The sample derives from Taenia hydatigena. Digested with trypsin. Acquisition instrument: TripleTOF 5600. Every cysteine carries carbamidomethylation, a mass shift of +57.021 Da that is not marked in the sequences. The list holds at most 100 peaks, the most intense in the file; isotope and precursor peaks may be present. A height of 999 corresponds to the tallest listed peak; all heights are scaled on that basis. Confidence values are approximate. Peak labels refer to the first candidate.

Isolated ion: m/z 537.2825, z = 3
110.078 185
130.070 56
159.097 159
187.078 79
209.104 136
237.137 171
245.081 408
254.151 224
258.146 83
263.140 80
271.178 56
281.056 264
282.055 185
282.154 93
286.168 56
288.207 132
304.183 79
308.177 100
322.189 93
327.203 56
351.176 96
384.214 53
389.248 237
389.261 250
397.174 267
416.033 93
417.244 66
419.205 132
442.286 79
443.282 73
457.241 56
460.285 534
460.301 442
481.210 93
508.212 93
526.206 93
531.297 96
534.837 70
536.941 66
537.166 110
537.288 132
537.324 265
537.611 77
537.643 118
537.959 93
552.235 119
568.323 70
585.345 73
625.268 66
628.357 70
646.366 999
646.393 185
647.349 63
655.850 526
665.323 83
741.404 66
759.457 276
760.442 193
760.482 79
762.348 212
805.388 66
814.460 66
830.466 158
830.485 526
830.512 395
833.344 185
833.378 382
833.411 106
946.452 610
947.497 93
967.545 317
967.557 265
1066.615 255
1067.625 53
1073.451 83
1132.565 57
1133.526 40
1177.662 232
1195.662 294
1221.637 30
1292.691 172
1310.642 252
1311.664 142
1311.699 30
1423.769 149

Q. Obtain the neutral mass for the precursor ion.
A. Result 1608.826 Da; calc: (m/z − 1.00728) × 3.

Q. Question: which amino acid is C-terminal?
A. Arginine, written R.

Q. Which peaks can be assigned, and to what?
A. y2 +LR 288.207, y3 +T 389.248, y4 +A 460.285, y5 +W 646.366, y6 +L 759.457, y7 +A 830.485, y8 +H 967.545, y9 +V 1066.615, y10 +E 1195.662, y11 2+ +D 655.850, y12 +I 1423.769, y2-NH3 271.178, y4-H2O 442.286, y5-H2O 628.357, y10-H2O 1177.662, y11-H2O 1292.691, b4-H2O 397.174, b5-H2O 526.206, b7-H2O 762.348, b8-H2O 833.378, b9-H2O 946.452, b10-H2O 1132.565, internal HA 209.104, internal HAL 322.189, y9 isotope 1067.625

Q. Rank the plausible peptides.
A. EGIDEVHALWATLR
Probability correct: 0.99

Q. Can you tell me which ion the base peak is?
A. m/z 646.366 is identified as y5, representing the last 5 residues (WATLR), charge 1+.